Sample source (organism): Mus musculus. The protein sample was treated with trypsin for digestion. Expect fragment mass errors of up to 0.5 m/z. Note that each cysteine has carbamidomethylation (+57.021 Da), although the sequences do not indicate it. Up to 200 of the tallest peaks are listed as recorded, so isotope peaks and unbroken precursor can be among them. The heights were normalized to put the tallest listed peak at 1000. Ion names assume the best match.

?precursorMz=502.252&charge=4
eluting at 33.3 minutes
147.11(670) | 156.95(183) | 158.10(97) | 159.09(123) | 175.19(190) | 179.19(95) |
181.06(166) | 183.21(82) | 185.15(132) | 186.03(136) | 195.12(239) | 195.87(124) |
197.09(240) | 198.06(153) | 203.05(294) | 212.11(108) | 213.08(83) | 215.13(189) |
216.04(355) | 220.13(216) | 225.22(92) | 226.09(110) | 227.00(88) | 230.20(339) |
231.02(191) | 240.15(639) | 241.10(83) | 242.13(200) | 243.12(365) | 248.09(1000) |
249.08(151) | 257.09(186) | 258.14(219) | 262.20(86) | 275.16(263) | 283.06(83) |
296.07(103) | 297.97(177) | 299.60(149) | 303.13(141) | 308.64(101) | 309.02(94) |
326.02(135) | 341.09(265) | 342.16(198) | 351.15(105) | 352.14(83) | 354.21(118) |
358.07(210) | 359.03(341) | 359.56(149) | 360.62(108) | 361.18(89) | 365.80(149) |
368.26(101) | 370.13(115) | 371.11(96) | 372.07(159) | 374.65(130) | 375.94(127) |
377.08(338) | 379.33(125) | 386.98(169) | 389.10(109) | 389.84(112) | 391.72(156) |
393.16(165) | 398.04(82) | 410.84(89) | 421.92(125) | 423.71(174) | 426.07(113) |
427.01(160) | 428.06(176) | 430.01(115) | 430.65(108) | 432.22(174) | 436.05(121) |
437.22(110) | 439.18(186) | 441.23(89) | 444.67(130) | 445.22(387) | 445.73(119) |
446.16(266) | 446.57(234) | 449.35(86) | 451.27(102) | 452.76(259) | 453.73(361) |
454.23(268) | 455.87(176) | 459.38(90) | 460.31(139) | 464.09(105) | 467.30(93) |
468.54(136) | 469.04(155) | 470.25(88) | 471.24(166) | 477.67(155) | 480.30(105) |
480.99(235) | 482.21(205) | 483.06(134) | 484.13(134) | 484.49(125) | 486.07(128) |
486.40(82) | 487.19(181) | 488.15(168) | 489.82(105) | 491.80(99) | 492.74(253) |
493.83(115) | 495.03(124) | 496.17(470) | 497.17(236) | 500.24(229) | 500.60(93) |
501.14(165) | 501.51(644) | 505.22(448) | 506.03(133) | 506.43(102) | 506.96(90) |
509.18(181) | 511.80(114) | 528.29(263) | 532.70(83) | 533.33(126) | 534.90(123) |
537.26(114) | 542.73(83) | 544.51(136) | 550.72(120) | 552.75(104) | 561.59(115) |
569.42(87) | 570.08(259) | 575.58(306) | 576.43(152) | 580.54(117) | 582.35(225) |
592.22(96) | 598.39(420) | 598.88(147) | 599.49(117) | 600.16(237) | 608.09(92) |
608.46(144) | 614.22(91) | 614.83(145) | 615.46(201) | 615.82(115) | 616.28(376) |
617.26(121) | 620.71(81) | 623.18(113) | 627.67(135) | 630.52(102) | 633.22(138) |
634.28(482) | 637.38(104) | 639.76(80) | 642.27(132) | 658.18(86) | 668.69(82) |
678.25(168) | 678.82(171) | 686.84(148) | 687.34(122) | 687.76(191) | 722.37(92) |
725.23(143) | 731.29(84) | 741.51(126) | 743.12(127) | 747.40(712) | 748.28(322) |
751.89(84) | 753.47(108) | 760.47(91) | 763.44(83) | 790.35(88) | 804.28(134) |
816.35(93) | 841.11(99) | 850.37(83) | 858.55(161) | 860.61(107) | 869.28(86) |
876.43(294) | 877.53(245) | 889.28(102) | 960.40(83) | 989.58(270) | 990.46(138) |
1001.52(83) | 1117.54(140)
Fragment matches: 147.11 (y1), 248.09 (y2), 377.08 (y3), 505.22 (y4), 634.28 (y5), 747.40 (y6), 876.43 (y7), 989.58 (y8), 1117.54 (y9), 633.22 (b5), 889.28 (b7), 445.22 (b7^2), 359.03 (b3-NH3), 616.28 (y15^3 or y5-H2O), 506.03 (y4 iso1), 748.28 (y6 iso1), 990.46 (y8 iso1)
Candidate sequences:
* CSQQEKQQLELEKETK	confident, 99%
Formula: C82H140N24O32S | Calculated monoisotopic mass: 2004.9786 Da | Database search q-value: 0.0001 | Protein's organism: Mus musculus